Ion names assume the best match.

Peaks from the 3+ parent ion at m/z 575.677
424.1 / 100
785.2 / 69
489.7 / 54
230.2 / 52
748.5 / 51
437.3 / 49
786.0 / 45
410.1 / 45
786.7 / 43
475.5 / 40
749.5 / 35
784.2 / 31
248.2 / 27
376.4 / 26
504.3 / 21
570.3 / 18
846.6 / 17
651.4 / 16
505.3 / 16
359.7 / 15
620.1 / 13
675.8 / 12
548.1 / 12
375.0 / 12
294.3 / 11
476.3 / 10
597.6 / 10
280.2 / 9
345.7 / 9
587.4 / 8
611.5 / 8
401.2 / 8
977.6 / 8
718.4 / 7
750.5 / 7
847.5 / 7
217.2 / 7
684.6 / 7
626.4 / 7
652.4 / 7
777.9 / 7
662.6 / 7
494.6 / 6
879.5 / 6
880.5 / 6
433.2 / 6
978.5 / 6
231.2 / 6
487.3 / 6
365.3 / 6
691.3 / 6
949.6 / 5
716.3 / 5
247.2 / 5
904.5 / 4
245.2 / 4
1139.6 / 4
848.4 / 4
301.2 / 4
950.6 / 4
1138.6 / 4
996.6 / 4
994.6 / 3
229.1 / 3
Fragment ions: 376.4 -> y1 +K[+229.1629], 504.3 -> y2 +Q, 651.4 -> y3 +F, 748.5 -> y4 +P, 375.0 -> y4^2, 879.5 -> y5 +M, 1138.6 -> y7 +MQ, 587.4 -> b1 +[+229.1629]-K[+229.1629], 294.3 -> b1^2, 718.4 -> b2 +M, 359.7 -> b2^2, 846.6 -> b3 +Q, 424.1 -> b3^2, 977.6 -> b4 +M, 489.7 -> b4^2, 611.5 -> b6^2 +PF, 675.8 -> b7^2 +Q, 487.3 -> y2-NH3, 652.4 -> y3 M+1, 847.5 -> b3 M+1, 978.5 -> b4 M+1
Putative IDs:
1. [+229.1629]-K[+229.1629]MQMPFQK[+229.1629] (almost certain, 99%)
Mods: a TMT 6/10/11-plex tag on the N-terminus, a TMT 6/10/11-plex tag on K1 and a TMT 6/10/11-plex tag on K8 | Explained intensity: 38% | Protein: Galectin-9 (Lgals9, O08573) | Protein positions: 87-94 | Stretches of unproven order: none

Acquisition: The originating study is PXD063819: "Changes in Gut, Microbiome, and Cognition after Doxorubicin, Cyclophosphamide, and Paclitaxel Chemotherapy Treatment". The sample was taken from Mus musculus. Digestion: trypsin. The data come from Orbitrap Eclipse. Expect fragment mass errors of up to 0.5 m/z.